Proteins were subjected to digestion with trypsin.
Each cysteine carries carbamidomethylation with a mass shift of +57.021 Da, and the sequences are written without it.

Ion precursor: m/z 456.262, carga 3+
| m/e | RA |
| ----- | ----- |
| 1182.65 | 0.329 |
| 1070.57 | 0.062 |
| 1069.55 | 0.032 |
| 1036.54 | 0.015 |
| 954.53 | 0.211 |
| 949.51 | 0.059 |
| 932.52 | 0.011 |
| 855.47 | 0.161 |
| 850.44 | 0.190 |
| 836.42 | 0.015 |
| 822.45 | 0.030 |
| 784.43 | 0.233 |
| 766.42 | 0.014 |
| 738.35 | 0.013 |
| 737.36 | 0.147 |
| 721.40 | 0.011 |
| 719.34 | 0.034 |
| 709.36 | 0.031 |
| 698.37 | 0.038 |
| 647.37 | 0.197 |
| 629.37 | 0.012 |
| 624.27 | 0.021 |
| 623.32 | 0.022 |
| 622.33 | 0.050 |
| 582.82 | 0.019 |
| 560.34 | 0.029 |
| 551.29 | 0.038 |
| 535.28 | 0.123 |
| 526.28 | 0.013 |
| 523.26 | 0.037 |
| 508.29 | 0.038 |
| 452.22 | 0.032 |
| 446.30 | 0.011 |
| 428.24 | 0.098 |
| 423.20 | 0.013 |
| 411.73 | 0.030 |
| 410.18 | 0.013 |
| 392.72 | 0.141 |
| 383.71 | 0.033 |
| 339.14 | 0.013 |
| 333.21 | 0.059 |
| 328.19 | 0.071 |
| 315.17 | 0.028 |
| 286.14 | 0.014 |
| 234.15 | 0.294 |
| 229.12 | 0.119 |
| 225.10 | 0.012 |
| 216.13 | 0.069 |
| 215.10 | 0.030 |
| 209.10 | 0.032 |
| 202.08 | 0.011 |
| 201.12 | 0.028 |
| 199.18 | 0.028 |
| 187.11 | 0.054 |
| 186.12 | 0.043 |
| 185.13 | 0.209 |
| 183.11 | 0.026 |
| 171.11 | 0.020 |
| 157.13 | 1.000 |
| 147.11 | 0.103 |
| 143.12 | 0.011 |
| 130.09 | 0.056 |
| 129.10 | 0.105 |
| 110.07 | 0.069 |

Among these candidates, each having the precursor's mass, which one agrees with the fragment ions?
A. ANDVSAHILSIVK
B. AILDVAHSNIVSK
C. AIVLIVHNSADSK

Option B.

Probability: 0.99
Explained peaks:
Imm-H 110.07
y1-H2O 129.10
y1-NH3 130.09
int. VA-CO 143.12
y1 147.11
a2 157.13
int. VA 171.11
b2 185.13
int. VS 187.11
int. LD-CO 201.12
int. SN 202.08
int. AH 209.10
int. DV 215.10
y2-H2O 216.13
int. HS 225.10
int. LD 229.12
y2 234.15
int. DVA 286.14
int. SNI 315.17
int. LDV 328.19
y3 333.21
int. HSN 339.14
y7-H2O++ 383.71
y7++ 392.72
int. AHSN 410.18
int. DVAH 423.20
y8++ 428.24
y4 446.30
int. HSNI 452.22
y10-H2O++ 526.28
y10++ 535.28
y5 560.34
y11-H2O++ 582.82
y6-H2O 629.37
y6 647.37
y7-H2O 766.42
y7 784.43
y8 855.47
y9 954.53
y10 1069.55
y11 1182.65